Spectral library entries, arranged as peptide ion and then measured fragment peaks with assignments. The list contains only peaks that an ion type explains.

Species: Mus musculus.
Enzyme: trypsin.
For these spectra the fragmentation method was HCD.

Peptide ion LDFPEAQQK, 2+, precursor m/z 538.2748
[147.113, 0.11] [y1]
[201.123, 0.18] [a2]
[227.103, 0.06] [PE internal]
[229.118, 0.39] [b2]
[258.145, 0.04] [y2-NH3]
[350.685, 0.49] [y6++]
[424.219, 0.32] [y7++]
[426.199, 0.06] [PEAQ internal]
[474.268, 0.14] [y4]
[554.256, 0.05] [PEAQQ internal]
[603.309, 0.15] [y5]
[683.338, 0.04] [y6-NH3]
[700.362, 1.00] [y6]
[847.430, 0.30] [y7]
[962.456, 0.21] [y8]
How sure: secure, 99%